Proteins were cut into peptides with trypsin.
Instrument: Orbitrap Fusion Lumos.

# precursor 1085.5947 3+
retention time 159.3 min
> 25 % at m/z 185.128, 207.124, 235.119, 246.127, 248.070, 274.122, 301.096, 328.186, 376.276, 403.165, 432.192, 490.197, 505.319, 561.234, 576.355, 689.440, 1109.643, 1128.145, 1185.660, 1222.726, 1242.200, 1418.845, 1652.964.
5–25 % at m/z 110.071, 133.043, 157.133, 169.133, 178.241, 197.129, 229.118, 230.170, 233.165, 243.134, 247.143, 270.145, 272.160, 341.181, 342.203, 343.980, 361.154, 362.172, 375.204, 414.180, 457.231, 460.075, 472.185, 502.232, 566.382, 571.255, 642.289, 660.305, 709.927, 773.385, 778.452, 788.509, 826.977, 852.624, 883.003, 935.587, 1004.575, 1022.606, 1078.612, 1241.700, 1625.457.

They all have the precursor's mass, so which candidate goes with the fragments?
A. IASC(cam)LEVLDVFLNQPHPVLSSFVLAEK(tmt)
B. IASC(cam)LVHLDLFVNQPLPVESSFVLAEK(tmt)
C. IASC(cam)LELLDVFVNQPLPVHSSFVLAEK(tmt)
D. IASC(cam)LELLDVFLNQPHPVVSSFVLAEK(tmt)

The answer is A, IASC(cam)LEVLDVFLNQPHPVLSSFVLAEK(tmt). Matched b and y fragment ions: 19 for A, 11 for B, 14 for C and 11 for D.

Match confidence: 99%
Assignments: 376.276 y1; 505.319 y2; 576.355 y3; 689.440 y4; 788.509 y5; 1022.606 y7; 1109.643 y8; 1222.726 y9; 1418.845 y11; 709.927 y11^2; 778.452 y12^2; 1652.964 y13; 826.977 y13^2; 1004.575 y16^2; 1241.700 y20^2; 185.128 b2; 272.160 b3; 432.192 b4; 773.385 b7; 414.180 b4-H2O; 157.133 a2; 169.133 internal PV-CO; 197.129 internal PV; 207.124 internal PH-CO; 229.118 internal EV; 235.119 internal PH; 243.134 internal LE; 246.127 internal C(cam)L-CO; 247.143 internal VF; 248.070 internal SC(cam); 274.122 internal C(cam)L; 328.186 internal VLD; 342.203 internal LEV; 361.154 internal SC(cam)L; 362.172 internal DVF; 375.204 internal FLN; 403.165 internal C(cam)LE; 457.231 internal EVLD; 490.197 internal SC(cam)LE; 502.232 internal C(cam)LEV; 110.071 imm(H); 133.043 imm(C(cam)); 230.170 intact tag; 1242.200 y20^2+i